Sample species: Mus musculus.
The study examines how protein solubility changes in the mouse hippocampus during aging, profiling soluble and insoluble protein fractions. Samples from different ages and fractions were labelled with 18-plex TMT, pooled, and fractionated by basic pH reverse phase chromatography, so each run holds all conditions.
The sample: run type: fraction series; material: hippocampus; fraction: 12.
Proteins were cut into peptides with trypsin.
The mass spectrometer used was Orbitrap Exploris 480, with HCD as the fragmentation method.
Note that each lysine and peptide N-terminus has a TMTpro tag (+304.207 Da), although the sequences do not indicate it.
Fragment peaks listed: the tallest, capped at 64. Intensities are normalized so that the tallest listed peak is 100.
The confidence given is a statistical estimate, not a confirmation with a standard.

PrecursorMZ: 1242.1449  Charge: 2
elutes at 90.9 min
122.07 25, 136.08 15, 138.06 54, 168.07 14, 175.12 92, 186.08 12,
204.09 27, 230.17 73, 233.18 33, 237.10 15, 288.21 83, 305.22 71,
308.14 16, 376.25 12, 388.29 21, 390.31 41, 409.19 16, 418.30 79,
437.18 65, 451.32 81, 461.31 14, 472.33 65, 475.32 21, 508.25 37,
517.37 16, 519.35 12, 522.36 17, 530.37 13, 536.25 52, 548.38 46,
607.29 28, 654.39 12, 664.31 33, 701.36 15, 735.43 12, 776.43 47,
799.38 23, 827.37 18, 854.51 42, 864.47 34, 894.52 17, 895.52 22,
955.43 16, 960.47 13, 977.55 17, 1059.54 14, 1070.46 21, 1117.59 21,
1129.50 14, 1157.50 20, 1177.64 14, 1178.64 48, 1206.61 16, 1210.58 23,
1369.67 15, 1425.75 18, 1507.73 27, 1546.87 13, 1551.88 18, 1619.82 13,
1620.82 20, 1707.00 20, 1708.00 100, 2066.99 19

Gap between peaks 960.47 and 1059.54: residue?
A residue mass of 99.07, that of valine (V), matches the observed gap of 99.07.

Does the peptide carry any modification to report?
Nope.

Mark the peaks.
136.08 immonium Y
175.12 y1
305.22 intact tag
390.31 a1
418.30 b1
519.35 b2
735.43 b4
864.47 b5
960.47 y8
977.55 b6
1059.54 y9
1206.61 y10
1369.67 y11
1619.82 y13
1620.82 y13 isotope

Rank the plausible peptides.
ITSEELHYFVQNHFTSAR (0.99)

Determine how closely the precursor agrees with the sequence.
The calculated m/z comes out at 1242.1356, for an error of +7.5 ppm.